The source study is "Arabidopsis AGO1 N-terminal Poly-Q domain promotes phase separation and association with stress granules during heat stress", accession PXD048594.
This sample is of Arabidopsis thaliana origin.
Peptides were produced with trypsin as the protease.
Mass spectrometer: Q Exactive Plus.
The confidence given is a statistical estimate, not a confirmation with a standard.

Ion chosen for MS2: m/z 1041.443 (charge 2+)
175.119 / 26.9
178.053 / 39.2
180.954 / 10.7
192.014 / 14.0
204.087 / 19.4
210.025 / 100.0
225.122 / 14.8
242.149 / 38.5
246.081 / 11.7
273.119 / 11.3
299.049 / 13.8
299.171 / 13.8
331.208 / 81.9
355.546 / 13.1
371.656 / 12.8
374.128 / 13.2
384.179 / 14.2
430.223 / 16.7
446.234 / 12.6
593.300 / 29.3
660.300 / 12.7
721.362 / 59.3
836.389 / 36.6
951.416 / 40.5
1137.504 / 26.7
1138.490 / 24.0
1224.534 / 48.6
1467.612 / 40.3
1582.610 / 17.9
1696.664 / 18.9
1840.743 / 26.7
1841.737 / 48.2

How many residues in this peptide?
Its length is 21 residues.

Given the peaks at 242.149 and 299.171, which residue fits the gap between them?
A gap of 57.022 fits glycine (G), residue mass 57.021.

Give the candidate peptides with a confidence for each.
LQGSGGDGGESWDDGAFDGVR, probability 0.99

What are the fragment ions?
{"y1": 175.119, "y3": 331.208, "y4": 446.234, "y5": 593.300, "y7": 721.362, "y8": 836.389, "y9": 951.416, "y10": 1137.504, "y11": 1224.534, "y14": 1467.612, "y17": 1696.664, "y19": 1840.743, "b2": 242.149, "b3": 299.171, "b2-NH3": 225.122, "int QGS": 273.119, "y19 isotope": 1841.737}

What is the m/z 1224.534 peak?
m/z 1224.534 = y11; the last 11 residues (SWDDGAFDGVR), charge 1+.

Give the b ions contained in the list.
b2 and b3.